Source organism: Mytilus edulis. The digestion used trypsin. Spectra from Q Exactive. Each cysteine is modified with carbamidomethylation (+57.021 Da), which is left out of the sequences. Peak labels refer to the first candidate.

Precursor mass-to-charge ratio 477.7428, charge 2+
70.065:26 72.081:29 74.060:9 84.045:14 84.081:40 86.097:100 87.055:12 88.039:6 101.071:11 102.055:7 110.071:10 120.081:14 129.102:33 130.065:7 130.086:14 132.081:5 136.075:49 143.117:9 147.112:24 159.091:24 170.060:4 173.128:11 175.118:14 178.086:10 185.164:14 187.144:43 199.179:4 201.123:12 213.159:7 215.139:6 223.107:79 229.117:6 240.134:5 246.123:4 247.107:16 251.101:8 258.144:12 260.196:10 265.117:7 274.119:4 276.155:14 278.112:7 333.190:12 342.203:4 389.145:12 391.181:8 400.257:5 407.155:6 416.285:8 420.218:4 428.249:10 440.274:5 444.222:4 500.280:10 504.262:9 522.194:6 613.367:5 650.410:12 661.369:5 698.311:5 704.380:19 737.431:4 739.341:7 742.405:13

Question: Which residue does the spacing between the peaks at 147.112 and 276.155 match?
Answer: A difference of 129.043 is observed; it matches glutamate (E), residue mass 129.043.

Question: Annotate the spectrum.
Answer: 84.045: immonium E-H2O | 84.081: immonium K-NH3 | 86.097: immonium L/I | 88.039: immonium D | 102.055: immonium E | 129.102: y1-H2O | 130.086: y1-NH3 | 136.075: immonium Y | 147.112: y1 | 223.107: a2 | 251.101: b2 | 258.144: y2-H2O | 276.155: y2 | 342.203: int. ILD | 391.181: y3 | 504.262: y4 | 704.380: y6

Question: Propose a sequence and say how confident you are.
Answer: SYSILDEK
Certainty: 99%

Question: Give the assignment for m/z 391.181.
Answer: The peak at m/z 391.181 belongs to y3, i.e. the last 3 residues (DEK), charge 1+.

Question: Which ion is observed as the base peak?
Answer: Peak at m/z 86.097, assigned immonium L/I: the immonium ion of leucine or isoleucine.

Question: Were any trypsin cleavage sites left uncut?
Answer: The peptide contains none.